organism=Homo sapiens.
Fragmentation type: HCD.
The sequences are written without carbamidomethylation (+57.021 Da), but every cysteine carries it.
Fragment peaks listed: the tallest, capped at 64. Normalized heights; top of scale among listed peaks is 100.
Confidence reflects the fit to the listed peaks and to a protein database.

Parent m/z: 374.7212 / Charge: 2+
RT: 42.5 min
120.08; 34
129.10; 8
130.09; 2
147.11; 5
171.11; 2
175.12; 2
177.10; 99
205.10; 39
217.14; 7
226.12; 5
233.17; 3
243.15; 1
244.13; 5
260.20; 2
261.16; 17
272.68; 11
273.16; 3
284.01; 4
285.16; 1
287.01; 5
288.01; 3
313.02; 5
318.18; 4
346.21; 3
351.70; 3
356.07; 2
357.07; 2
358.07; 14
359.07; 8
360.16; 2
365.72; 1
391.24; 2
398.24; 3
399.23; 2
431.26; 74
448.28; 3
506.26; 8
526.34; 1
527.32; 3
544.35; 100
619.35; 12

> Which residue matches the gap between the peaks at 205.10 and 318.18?
Taking the difference yields 113.08, in agreement with leucine or isoleucine (L/I), residue mass 113.08.

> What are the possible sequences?
GFLGLNK
Assignment confidence: fairly high

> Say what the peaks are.
y1 at 147.11; y2 at 261.16; y4 at 431.26; y5 at 544.35; y5^2 at 272.68; y6^2 at 346.21; b2 at 205.10; b3 at 318.18; y1-H2O at 129.10; y1-NH3 at 130.09; y2-H2O at 243.15; y2-NH3 at 244.13; y5-NH3 at 527.32; a2 at 177.10; precursor-H2O^2 at 365.72; internal-LG at 171.11; internal-GLN at 285.16; internal-LGLN at 398.24; imm F at 120.08

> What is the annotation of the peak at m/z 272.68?
Peak m/z 272.68 -> y5^2: the last 5 residues (LGLNK), charge 2+.

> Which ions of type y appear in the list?
y1, y2, y4, y5 and y6.

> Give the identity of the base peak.
m/z 544.35 is assigned as y5, that is, the last 5 residues (LGLNK), charge 1+.

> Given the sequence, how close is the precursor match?
The calculated m/z comes out at 374.7212, for an error of -0.1 ppm.